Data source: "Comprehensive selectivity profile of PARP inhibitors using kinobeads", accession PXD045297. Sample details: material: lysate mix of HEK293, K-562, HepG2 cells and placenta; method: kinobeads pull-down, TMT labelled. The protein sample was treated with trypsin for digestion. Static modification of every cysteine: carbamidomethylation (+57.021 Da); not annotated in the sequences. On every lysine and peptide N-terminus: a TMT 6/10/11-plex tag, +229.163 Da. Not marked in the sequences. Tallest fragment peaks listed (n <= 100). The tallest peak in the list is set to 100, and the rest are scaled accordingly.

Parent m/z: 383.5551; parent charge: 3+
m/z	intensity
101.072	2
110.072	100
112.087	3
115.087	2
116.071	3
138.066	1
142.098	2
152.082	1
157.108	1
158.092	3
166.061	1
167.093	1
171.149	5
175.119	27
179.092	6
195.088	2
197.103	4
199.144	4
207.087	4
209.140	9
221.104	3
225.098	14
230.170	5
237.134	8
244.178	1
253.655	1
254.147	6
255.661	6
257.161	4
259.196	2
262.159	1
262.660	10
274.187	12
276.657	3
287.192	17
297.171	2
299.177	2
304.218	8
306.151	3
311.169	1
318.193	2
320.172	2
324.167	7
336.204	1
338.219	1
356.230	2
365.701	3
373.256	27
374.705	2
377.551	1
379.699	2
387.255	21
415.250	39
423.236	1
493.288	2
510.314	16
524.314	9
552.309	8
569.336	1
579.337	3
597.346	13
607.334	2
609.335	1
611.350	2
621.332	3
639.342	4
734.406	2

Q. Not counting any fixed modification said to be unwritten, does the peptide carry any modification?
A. No reportable modification.

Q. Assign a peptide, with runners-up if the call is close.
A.
1) GQHSHVVR [99%]

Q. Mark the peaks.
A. {"y1+": 175.119, "y2+": 274.187, "y3+": 373.256, "y4+": 510.314, "y4++": 255.661, "y5+": 597.346, "y5++": 299.177, "y6+": 734.406, "b1+": 287.192, "b2+": 415.250, "b3+": 552.309, "b3++": 276.657, "b4+": 639.342, "b4++": 320.172, "y1-H2O+": 157.108, "y1-NH3+": 158.092, "y2-NH3+": 257.161, "y3-NH3+": 356.230, "y4-NH3+": 493.288, "y5-H2O+": 579.337, "b4-H2O+": 621.332, "b4-H2O++": 311.169, "b5-H2O++": 379.699, "a1+": 259.196, "a2+": 387.255, "a3+": 524.314, "a4+": 611.350, "precursor-H2O+++": 377.551, "internal VV-CO": 171.149, "internal HS-CO": 197.103, "internal VV": 199.144, "internal HS-H2O": 207.087, "internal HV-CO": 209.140, "internal HS": 225.098, "internal HV": 237.134, "internal SHV": 324.167, "internal HVV": 336.204, "internal SHVV": 423.236, "Imm-Q": 101.072, "Imm-H": 110.072, "Imm-R-NH3": 112.087, "whole tag": 230.170}

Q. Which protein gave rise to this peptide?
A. Wee1-like protein kinase (WEE1, P30291), residues 354 to 361.

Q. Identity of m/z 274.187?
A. Ion y2+ is the peak at m/z 274.187: the last 2 residues (VR), charge 1+.

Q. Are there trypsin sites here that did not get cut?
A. None.